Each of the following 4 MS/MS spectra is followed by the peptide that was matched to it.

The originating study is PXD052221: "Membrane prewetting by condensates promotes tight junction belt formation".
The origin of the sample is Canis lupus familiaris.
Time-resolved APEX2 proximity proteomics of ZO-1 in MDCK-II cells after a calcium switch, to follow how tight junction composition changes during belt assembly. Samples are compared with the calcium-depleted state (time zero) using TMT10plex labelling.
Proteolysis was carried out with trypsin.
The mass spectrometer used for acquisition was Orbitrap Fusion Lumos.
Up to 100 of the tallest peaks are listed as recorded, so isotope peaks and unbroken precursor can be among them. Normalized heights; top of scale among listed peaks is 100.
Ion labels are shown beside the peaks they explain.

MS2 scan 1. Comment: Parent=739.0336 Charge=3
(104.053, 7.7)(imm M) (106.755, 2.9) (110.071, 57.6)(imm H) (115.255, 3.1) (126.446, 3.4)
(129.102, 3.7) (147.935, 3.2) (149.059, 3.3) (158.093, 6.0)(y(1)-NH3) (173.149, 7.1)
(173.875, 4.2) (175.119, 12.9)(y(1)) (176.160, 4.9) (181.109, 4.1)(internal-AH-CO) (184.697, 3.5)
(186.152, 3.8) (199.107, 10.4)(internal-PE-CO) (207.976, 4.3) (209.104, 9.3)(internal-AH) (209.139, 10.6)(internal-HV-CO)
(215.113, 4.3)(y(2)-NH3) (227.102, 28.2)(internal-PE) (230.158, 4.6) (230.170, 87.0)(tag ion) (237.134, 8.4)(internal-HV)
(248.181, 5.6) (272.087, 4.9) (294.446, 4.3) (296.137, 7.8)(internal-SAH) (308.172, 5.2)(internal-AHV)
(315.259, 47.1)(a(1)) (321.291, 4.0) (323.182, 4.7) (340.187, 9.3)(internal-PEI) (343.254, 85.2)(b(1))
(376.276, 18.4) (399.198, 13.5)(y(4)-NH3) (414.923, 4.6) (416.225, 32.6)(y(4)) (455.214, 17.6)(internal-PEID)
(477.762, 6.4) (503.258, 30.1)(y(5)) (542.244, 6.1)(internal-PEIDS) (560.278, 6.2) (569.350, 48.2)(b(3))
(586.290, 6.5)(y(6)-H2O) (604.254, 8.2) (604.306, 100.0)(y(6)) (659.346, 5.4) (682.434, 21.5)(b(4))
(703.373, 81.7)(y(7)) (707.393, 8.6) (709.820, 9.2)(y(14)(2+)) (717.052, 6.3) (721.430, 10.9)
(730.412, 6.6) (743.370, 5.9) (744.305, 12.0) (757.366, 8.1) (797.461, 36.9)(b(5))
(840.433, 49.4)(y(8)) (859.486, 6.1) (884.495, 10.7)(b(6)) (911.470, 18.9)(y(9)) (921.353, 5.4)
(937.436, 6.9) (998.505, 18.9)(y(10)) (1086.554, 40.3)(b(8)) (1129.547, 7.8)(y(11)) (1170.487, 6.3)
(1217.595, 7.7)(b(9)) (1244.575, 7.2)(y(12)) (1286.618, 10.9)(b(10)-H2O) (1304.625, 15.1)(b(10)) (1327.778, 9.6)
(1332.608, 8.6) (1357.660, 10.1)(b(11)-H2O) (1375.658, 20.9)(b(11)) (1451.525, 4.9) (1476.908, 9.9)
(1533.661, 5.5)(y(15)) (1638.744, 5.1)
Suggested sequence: [TMT6plex]-IPEIDSSDMSAHVTSPSGR
Probability correct: 99%
Alternative assignments: none close
Precursor mass error: +0.0 ppm; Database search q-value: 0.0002; Species: Canis lupus

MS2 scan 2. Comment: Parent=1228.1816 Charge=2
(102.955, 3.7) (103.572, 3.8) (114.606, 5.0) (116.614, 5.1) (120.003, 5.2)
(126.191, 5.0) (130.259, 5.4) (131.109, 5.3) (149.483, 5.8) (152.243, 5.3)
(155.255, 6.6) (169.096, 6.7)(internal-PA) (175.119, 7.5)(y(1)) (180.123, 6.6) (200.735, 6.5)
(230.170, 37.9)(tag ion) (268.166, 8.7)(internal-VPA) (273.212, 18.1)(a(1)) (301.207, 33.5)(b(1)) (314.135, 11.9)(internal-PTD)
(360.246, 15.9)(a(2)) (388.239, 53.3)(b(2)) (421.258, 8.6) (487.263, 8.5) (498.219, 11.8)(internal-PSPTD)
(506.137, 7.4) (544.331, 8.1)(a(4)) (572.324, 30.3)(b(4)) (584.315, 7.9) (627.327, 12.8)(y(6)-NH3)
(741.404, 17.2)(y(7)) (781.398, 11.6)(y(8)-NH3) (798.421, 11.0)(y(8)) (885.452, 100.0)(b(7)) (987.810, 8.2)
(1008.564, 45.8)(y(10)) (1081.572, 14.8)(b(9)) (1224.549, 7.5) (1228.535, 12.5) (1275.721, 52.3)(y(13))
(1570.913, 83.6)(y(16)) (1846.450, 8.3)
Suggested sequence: [TMT6plex]-ASPSPTDPVVPAVPIGPPPAGFR
Probability correct: 90%
Alternative assignments: none close
Precursor mass error: +0.5 ppm; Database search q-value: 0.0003; Species: Canis lupus

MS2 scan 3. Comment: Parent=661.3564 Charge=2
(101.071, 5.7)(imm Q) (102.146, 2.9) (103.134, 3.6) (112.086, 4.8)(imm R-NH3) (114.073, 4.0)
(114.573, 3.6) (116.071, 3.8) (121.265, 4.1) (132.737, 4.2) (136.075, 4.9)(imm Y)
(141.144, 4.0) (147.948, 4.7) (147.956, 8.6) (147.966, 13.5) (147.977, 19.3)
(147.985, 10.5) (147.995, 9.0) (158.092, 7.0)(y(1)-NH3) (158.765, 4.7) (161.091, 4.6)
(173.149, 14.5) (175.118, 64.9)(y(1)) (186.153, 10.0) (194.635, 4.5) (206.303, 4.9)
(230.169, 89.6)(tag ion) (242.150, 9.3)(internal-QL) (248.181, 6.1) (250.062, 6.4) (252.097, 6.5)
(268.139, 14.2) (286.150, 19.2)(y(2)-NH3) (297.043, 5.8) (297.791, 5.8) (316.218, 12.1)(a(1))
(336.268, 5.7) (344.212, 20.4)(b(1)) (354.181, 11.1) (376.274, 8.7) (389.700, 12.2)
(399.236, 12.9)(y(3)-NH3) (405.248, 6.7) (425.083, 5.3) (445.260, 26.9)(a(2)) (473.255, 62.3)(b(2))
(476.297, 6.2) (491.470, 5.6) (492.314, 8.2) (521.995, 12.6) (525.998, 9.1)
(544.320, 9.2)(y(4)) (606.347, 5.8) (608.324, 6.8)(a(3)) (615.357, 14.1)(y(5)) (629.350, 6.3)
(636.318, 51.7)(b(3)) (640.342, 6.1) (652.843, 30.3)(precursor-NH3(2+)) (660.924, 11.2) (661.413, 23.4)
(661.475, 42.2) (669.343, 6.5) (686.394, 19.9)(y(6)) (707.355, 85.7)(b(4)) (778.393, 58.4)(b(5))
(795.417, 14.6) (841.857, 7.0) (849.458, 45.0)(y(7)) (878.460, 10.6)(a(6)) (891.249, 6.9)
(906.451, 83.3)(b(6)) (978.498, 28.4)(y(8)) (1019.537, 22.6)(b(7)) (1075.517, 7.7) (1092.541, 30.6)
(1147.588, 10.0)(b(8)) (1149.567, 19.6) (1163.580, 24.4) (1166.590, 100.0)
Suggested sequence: [TMT6plex]-NEYAAQLQR
Probability correct: 99%
Alternative assignments: none close
Precursor mass error: -0.5 ppm; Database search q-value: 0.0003; Species: Canis lupus

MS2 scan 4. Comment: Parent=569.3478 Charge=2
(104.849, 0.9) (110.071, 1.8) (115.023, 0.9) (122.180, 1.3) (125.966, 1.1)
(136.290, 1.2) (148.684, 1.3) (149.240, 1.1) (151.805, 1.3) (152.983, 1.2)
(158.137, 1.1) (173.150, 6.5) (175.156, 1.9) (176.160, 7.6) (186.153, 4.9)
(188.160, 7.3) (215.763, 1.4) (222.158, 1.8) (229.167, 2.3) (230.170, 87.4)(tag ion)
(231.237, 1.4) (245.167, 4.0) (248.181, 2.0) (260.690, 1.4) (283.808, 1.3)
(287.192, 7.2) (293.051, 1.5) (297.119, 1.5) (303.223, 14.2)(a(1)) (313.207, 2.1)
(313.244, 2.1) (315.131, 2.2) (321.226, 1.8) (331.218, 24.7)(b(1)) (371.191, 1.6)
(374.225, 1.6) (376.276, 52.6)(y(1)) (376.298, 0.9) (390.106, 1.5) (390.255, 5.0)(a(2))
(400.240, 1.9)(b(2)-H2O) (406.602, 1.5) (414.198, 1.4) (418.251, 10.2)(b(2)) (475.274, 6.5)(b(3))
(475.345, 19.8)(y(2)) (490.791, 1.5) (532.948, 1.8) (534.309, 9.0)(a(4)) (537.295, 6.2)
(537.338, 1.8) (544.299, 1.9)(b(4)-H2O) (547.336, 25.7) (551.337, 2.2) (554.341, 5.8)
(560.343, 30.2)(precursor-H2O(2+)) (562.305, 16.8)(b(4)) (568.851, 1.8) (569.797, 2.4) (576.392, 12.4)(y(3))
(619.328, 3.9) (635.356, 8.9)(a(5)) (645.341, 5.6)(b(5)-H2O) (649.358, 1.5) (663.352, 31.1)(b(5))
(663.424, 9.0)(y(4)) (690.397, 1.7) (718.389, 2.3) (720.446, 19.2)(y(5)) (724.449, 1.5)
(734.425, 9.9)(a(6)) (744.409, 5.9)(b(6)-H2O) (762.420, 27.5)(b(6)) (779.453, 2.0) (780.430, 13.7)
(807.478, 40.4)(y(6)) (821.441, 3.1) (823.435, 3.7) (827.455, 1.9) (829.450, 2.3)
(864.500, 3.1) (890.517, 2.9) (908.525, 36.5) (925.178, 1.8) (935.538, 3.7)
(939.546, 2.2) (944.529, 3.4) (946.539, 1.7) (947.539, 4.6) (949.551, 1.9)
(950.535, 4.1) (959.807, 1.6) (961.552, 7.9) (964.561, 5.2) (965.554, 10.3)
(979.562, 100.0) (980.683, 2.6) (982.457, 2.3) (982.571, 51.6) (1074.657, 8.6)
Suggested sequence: [TMT6plex]-TSGSTVK[TMT6plex]
Probability correct: 99%
Alternative assignments: none close
Precursor mass error: +0.3 ppm; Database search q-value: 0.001